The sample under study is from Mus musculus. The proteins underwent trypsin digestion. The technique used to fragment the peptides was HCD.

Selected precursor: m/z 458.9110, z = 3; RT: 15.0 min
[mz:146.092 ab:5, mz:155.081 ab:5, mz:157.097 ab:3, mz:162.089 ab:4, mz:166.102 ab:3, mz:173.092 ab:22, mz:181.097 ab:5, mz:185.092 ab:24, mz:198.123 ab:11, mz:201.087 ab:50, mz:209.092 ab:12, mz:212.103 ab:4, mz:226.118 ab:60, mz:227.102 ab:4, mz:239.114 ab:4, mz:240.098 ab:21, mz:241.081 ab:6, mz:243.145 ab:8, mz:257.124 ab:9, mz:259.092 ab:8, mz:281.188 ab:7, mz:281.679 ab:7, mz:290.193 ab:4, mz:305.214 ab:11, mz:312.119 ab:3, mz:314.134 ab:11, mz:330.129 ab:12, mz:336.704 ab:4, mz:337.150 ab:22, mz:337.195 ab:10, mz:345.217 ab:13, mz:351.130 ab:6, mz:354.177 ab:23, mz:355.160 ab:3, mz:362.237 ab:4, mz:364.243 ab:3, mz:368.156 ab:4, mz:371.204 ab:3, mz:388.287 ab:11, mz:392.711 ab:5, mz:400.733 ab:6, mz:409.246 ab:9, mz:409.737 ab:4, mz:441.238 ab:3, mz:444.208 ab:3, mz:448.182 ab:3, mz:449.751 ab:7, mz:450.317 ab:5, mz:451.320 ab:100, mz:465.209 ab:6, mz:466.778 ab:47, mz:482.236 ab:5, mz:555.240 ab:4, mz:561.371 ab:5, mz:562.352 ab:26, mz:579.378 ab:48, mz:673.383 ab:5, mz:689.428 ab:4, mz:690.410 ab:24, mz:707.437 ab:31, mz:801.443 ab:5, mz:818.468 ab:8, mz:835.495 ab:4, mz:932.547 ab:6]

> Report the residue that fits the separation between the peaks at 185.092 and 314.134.
The gap comes to 129.042. The residue that fits is glutamate (E), residue mass 129.043.

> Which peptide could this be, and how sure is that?
[+42.0106]-AAEEPQQQK[+304.2071] (0.99)

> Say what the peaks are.
y(1): 451.320
internal PQ: 226.118
internal AE: 201.087
y(2): 579.378
y(5)²⁺: 466.778
y(3): 707.437
y(2)-NH3: 562.352
y(3)-NH3: 690.410
b(2): 185.092
internal PQQ: 354.177
internal EPQ-H2O: 337.150
internal AE-CO: 173.092
internal EP-H2O: 209.092
internal AEE: 330.129
b(3): 314.134
internal PQ-CO: 198.123
intact tag: 305.214
internal QQ: 257.124
internal EE: 259.092
y(4)-NH3: 818.468
y(2)-NH3²⁺: 281.679
internal EE-H2O: 241.081
y(5): 932.547
internal PQQQ: 482.236
y(2)-H2O: 561.371
y(4): 835.495
y(4)-NH3²⁺: 409.737
y(3)-H2O: 689.428
y(2)²⁺: 290.193
internal EP: 227.102
internal AEE-H2O: 312.119
a(2): 157.097
internal EPQ: 355.160

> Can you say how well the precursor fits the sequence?
The deviation from the calculated m/z of 458.9110 is 0.0 ppm.